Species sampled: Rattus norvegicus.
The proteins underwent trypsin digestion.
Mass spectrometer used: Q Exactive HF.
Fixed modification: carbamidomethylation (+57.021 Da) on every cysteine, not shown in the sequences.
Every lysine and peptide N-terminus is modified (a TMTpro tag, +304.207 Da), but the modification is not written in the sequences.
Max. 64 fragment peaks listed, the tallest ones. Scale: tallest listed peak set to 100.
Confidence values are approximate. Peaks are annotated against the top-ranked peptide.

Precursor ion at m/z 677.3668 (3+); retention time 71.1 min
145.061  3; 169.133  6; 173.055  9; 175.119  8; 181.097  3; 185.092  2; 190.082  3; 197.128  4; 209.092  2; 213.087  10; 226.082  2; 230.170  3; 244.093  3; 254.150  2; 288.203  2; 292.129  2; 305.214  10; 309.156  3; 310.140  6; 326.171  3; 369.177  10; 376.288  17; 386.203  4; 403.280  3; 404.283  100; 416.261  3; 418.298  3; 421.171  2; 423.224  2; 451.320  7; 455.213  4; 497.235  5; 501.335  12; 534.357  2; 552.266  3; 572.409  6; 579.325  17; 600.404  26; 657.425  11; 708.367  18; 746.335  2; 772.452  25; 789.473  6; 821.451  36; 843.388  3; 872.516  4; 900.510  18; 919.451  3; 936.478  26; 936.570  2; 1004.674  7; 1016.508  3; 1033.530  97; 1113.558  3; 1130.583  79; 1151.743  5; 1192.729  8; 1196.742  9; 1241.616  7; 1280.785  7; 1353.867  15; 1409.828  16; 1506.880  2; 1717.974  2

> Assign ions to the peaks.
175.119 [y1]; 288.203 [y2]; 416.261 [y3]; 579.325 [y4]; 708.367 [y5]; 821.451 [y6]; 936.478 [y7]; 1033.530 [y8]; 1130.583 [y9]; 404.283 [b1]; 501.335 [b2]; 600.404 [b3]; 657.425 [b4]; 772.452 [b5]; 900.510 [b6]; 919.451 [y7-NH3]; 1016.508 [y8-NH3]; 1113.558 [y9-NH3]; 1241.616 [y10-NH3]; 376.288 [a1]; 572.409 [a3]; 872.516 [a6]; 145.061 [internal GD-CO]; 169.133 [internal PV-CO]; 173.055 [internal GD]; 185.092 [internal PD-CO]; 197.128 [internal PV]; 213.087 [internal PD]; 244.093 [internal DQ]; 254.150 [internal PVG]; 292.129 [internal YQ]; 310.140 [internal PPD]; 326.171 [internal PDI]; 369.177 [internal PVGD]; 421.171 [internal EYQ]; 423.224 [internal PPDI]; 455.213 [internal PDIE]; 497.235 [internal PVGDQ]; 552.266 [internal PPDIE]; 746.335 [internal PDIEYQ]; 305.214 [whole tag]

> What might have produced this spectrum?
VPVGDQPPDIEYQIR
Est. probability: 99%

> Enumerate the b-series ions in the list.
b1, b2, b3, b4, b5 and b6.